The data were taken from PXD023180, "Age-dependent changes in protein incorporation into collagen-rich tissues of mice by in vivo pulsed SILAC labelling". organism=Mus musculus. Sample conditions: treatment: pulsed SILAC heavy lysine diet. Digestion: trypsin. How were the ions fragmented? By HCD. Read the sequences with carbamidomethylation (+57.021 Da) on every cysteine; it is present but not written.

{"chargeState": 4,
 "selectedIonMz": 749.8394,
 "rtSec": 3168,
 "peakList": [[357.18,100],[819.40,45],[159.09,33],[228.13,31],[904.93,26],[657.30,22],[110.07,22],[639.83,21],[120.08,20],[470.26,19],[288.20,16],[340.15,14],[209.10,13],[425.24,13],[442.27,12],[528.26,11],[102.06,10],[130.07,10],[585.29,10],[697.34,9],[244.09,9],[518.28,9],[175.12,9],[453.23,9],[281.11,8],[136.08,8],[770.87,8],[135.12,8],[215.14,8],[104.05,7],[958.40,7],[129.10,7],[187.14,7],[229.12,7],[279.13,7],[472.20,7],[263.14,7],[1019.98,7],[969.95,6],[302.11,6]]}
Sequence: HATAFEWDTEGNPFDQDIYGREELR (prob. 99%)
Chemical formula: C132H186N36O45 | Calculated monoisotopic mass: 2995.3373 Da | Bond coverage: 12 of 24 | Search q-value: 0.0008 | Taxon: Mus musculus | Neutral mass: 2995.328 Da | Peptide ends: one end was not made by the enzyme | Residues whose order the peaks leave open: H1-A2, T3-F5, W7-D8, T9-E10, G11-N12, Q16-D17, I18-E23
Fragment matches: 357.18 [internal QDI], 819.40 [y13(2+)], 159.09 [Imm-W], 904.93 [y15(2+)], 657.30 [b6], 110.07 [Imm-H], 639.83 [y10(2+)], 120.08 [Imm-F], 288.20 [y2], 209.10 [b2], 528.26 [b5], 102.06 [Imm-E], 697.34 [y11(2+)], 244.09 [internal DQ], 518.28 [y8(2+)], 175.12 [y1], 136.08 [Imm-Y], 770.87 [y12(2+)], 958.40 [b8], 229.12 [internal DI], 472.20 [internal DQDI], 1019.98 [y17(2+)], 302.11 [internal WD]